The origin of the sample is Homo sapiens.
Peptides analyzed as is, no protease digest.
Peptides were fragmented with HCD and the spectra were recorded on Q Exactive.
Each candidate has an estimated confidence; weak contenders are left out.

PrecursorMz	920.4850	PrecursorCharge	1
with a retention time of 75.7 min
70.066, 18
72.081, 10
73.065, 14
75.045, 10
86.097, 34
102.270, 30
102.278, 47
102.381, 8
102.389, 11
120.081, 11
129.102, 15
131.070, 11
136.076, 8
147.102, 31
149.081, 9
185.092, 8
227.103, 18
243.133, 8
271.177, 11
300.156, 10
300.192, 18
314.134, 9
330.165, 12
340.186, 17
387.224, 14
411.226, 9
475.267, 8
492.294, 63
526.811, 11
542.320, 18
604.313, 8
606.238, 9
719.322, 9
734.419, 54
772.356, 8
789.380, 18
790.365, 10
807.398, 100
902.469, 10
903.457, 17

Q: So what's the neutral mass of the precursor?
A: The neutral mass is 919.478 Da, from (m/z − 1.00728) × 1.

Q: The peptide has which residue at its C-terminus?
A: Leucine or isoleucine, symbol L/I.

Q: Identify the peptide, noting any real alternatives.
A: GEIEGFRL
Match probability: 99%

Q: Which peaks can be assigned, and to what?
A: {"imm(L/I)": 86.097, "imm(F)": 120.081, "b3": 300.156, "y4-NH3": 475.267, "y4": 492.294, "y5-NH3": 604.313, "y6": 734.419, "b7-NH3": 772.356, "b7": 789.380, "precursor-H2O": 902.469, "precursor-NH3": 903.457}

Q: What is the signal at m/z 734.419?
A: m/z 734.419 is labelled y6, which refers to the last 6 residues (IEGFRL), charge 1+.

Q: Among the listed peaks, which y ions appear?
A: y4 and y6.

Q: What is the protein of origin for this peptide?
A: Transforming growth factor beta-1 proprotein (TGFB1, P01137), residues 212 to 219.